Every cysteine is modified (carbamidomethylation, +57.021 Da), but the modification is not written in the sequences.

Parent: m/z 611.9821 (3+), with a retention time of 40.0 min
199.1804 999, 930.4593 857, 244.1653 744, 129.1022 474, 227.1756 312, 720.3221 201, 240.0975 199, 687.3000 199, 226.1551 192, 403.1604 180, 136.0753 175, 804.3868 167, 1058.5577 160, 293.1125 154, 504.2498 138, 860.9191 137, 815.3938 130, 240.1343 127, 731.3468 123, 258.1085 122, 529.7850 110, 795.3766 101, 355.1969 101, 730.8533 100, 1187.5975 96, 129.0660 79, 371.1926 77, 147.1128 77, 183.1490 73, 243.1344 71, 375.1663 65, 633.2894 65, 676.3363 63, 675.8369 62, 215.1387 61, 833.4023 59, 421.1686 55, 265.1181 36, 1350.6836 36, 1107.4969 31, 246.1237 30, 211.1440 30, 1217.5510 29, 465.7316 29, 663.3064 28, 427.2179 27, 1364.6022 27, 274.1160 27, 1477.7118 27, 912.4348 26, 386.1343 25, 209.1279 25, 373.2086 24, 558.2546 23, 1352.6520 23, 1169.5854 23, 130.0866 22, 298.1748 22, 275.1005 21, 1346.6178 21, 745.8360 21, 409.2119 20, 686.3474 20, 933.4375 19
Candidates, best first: {"ILEQYEKPLSEMEPK": 0.99}
Calculated monoisotopic mass: 1832.9230 Da; Intensity explained: 91%; Bonds covered: 13 of 14; Protein: Rho guanine nucleotide exchange factor 10 (ARHGEF10, O15013); Location: 443-457; Species: Homo sapiens; Order not shown by the fragments: E3-Q4
Ions assigned:
199.1804 999 a2, 930.4593 857 y8, 244.1653 744 y2, 129.1022 474 y1-18, 227.1756 312 b2, 720.3221 201 y6, 240.0975 199 internal EQ-18, 687.3000 199 internal PLSEME, 226.1551 192 y2-18, 403.1604 180 internal EQY-18, 136.0753 175 imm(Y), 804.3868 167 y13^2+, 1058.5577 160 y9, 293.1125 154 internal YE, 504.2498 138 y4, 860.9191 137 y14^2+, 815.3938 130 y7-18, 240.1343 127 unknown, 731.3468 123 y12-17^2+, 258.1085 122 internal EQ, 529.7850 110 y9^2+, 795.3766 101 y13-18^2+, 355.1969 101 y3-18, 730.8533 100 y12-18^2+, 1187.5975 96 y10, 129.0660 79 unknown, 371.1926 77 internal LEQ, 147.1128 77 y1, 183.1490 73 internal PL-28, 243.1344 71 internal LE, 375.1663 65 unknown, 633.2894 65 y5, 676.3363 63 y11^2+ 13C, 675.8369 62 y11^2+, 215.1387 61 internal LE-28, 833.4023 59 y7, 421.1686 55 internal EQY, 265.1181 36 internal YE-28, 1350.6836 36 unknown, 1107.4969 31 unknown, 246.1237 30 unknown, 211.1440 30 internal PL, 1217.5510 29 unknown, 465.7316 29 y8^2+, 663.3064 28 unknown, 427.2179 27 internal PLSE, 1364.6022 27 unknown, 274.1160 27 unknown, 1477.7118 27 unknown, 912.4348 26 y8-18, 386.1343 25 unknown, 209.1279 25 unknown, 373.2086 24 y3, 558.2546 23 unknown, 1352.6520 23 unknown, 1169.5854 23 y10-18, 130.0866 22 y1-17, 298.1748 22 internal PLS, 275.1005 21 internal YE-18, 1346.6178 21 unknown, 745.8360 21 unknown, 409.2119 20 unknown, 686.3474 20 unknown, 933.4375 19 unknown

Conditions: Source organism: Homo sapiens. Peptides were generated by digestion with trypsin. Fragment ions were generated by HCD.